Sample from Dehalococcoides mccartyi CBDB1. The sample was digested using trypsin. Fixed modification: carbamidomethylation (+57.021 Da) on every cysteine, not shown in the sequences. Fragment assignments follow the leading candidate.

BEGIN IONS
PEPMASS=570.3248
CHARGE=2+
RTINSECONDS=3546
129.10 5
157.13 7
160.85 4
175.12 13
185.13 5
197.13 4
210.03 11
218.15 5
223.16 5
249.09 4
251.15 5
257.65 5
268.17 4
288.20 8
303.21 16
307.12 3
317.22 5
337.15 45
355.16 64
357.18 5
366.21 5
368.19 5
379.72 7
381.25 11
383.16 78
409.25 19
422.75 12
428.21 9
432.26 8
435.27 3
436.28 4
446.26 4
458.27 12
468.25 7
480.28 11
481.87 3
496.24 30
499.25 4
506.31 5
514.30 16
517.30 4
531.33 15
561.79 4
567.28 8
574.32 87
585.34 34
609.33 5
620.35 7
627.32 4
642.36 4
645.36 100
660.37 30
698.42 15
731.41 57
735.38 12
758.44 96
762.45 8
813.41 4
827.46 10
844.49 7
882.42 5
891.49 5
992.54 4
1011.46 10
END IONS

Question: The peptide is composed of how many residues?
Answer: 10 amino acid residues.

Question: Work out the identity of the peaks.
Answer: y1 (175.12), a2 (197.13), a3 (268.17), y2 (303.21), y6++ (366.21), a4 (381.25), b4 (409.25), y7++ (422.75), y3 (432.26), y8++ (458.27), b5 (480.28), y4-NH3 (514.30), y4 (531.33), b6 (609.33), y5-H2O (642.36), y5 (660.37), y6 (731.41), y7-NH3 (827.46), y7 (844.49)

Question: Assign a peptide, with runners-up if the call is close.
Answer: (-17.03)-QLALAEVEKR, probability 0.99

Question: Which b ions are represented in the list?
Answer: b4, b5 and b6.

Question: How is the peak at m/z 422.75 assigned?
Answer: m/z 422.75 is due to y7++, that is, the last 7 residues (LAEVEKR), charge 2+.

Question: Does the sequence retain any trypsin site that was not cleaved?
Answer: Yes, 1; the enzyme did not cut after K9.

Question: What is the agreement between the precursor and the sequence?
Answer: Taking 570.3246 as the calculated m/z, the error equals +0.4 ppm.